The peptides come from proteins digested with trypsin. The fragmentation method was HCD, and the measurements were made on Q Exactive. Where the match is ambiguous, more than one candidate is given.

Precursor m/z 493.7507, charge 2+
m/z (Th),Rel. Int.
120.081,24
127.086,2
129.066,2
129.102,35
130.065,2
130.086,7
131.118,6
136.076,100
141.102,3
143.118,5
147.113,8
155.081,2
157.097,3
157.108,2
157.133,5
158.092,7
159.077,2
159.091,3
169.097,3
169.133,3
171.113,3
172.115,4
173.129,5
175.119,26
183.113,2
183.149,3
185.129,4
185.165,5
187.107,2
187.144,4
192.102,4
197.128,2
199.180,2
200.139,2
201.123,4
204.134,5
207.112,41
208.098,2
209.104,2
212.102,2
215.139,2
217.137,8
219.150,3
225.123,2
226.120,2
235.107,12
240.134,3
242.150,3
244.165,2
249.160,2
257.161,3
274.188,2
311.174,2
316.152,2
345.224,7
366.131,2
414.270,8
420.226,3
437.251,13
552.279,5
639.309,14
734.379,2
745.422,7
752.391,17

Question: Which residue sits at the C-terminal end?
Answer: R (arginine).

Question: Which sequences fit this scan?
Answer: {"AYLSDYVR": "99%"}

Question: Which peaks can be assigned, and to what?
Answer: 175.12 y1 | 274.19 y2 | 437.25 y3 | 552.28 y4 | 639.31 y5 | 752.39 y6 | 235.11 b2 | 157.11 y1-H2O | 158.09 y1-NH3 | 257.16 y2-NH3 | 420.23 y3-NH3 | 734.38 y6-H2O | 207.11 a2 | 173.13 LS-CO internal | 183.11 LS-H2O internal | 201.12 LS internal | 316.15 LSD internal | 366.13 SDY internal | 136.08 imm(Y)

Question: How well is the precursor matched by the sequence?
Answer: The m/z calculates to 493.7507, so the error is 0.0 ppm.

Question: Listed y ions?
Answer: y1, y2, y3, y4, y5 and y6.